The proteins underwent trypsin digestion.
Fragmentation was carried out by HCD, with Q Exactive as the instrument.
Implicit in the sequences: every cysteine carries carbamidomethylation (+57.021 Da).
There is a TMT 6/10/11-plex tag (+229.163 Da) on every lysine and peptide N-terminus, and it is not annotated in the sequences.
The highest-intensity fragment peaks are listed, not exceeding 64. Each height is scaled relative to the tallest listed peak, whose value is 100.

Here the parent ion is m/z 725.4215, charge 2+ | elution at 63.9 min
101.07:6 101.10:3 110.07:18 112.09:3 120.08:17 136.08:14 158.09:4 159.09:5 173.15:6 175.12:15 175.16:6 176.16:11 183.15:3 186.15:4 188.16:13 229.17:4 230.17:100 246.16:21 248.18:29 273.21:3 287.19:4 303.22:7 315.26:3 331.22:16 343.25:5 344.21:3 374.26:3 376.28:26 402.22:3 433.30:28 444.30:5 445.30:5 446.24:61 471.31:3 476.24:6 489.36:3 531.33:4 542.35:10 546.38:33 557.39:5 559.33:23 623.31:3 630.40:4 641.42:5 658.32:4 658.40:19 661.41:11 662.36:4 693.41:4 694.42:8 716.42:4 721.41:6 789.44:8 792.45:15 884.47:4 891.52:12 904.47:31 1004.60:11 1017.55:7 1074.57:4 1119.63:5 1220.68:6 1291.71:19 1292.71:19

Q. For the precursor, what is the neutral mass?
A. 1448.828 Da, calculated as (m/z − 1.00728) × 2.

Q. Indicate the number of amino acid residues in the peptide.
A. A total of 9 residues.

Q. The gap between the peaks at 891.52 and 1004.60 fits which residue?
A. Here the gap is 113.08, a match for leucine or isoleucine (L/I) with its residue mass of 113.08.

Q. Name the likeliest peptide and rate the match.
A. {"TDIVMDIGK": "99%"}

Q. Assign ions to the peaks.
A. 376.28 is y1 | 433.30 is y2 | 546.38 is y3 | 661.41 is y4 | 792.45 is y5 | 891.52 is y6 | 1004.60 is y7 | 1119.63 is y8 | 331.22 is b1 | 446.24 is b2 | 559.33 is b3 | 658.40 is b4 | 789.44 is b5 | 904.47 is b6 | 1017.55 is b7 | 1074.57 is b8 | 303.22 is a1 | 531.33 is a3 | 630.40 is a4 | 716.42 is precursor-18^2+ | 230.17 is tag ion

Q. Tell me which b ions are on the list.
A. b1, b2, b3, b4, b5, b6, b7 and b8.

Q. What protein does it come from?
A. Xanthine dehydrogenase/oxidase (M1ZML5), residues 1189 to 1197; it is shared, with other genes numbering 1.

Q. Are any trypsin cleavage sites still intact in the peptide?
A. No site was missed.

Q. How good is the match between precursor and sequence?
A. The error is -2.1 ppm relative to the theoretical m/z of 725.4230.